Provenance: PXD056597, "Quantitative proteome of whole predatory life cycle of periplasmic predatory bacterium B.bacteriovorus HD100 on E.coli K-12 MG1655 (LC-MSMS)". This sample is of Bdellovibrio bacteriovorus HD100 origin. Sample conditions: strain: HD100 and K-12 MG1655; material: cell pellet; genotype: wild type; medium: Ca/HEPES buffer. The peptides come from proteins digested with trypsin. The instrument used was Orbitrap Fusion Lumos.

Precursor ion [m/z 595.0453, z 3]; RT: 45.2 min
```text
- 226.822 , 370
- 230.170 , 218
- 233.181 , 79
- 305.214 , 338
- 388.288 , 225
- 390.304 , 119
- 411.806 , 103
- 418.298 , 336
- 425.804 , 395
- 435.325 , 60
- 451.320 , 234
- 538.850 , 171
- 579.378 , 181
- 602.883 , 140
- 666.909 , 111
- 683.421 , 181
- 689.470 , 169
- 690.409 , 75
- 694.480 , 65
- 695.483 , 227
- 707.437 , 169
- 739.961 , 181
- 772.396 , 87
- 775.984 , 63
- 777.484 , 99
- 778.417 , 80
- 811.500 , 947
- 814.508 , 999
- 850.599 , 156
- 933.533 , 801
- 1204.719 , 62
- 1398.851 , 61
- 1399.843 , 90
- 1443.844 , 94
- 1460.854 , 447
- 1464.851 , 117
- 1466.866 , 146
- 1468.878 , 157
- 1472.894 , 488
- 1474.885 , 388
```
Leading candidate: [TMTpro]-LK[TMTpro]PEQQK[TMTpro]
ID confidence: 0.99
Modifications: a TMTpro tag on the N-terminus, a TMTpro tag on K2 and a TMTpro tag on K7
Formula: C62[13C]21H142N14[15N]6O21
Calculated monoisotopic mass: 1782.1185 Da
Error: -2.5 ppm
Explained intensity: 36%
Bonds covered: 5 of 6
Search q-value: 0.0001
Species: Bdellovibrio bacteriovorus
Assignments:
* 933.53 = y5
* 425.80 = b2++
* 305.21 = intact tag
* 418.30 = b1
* 451.32 = y1
* 683.42 = y6++
* 579.38 = y2
* 538.85 = b4++
* 707.44 = y3
* 850.60 = b2
* 602.88 = b5++
* 390.30 = a1
* 666.91 = b6++
* 690.41 = y3-NH3